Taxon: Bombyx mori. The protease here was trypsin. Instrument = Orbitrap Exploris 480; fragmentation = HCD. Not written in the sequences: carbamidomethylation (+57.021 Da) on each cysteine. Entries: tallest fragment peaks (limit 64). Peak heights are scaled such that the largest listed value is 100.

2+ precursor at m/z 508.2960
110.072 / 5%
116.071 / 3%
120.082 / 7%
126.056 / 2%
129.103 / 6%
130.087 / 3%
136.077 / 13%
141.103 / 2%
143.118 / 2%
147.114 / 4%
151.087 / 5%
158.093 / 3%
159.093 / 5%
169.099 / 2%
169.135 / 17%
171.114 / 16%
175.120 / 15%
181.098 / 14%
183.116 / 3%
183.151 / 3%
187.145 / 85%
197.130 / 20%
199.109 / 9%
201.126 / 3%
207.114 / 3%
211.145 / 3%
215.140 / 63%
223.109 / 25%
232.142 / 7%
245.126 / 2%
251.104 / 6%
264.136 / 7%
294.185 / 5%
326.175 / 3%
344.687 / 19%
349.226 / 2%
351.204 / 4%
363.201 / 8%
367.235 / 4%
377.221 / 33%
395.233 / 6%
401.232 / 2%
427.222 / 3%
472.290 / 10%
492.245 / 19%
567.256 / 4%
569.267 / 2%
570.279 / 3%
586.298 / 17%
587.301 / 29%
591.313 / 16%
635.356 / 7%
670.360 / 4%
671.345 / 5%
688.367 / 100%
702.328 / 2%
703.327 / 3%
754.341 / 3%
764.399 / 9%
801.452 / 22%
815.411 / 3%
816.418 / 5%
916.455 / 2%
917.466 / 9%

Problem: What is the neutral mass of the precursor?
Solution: 1014.577 Da; that is (m/z − 1.00728) times 2.

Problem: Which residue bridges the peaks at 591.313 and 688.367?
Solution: Gap: 97.054 | Match: proline (P) | Residue mass: 97.053

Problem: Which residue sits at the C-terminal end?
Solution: Arginine [R].

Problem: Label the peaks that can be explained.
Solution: y1-17 = 158.093; y1 = 175.120; internal LP-28 = 183.151; a2 = 187.145; b2-18 = 197.130; internal LP = 211.145; b2 = 215.140; y2-17 = 245.126; internal PVE = 326.175; y6^2 = 344.687; y3 = 363.201; y7^2 = 401.232; internal PVET = 427.222; y4 = 492.245; y5 = 591.313; y6-18 = 670.360; y6-17 = 671.345; y6 = 688.367; y7 = 801.452

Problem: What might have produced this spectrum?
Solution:
- TLLPVETSR	99%

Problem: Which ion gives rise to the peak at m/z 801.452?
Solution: m/z 801.452 = y7; the last 7 residues (LPVETSR), charge 1+.

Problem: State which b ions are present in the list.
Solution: b2.

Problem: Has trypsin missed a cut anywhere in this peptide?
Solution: Zero missed sites.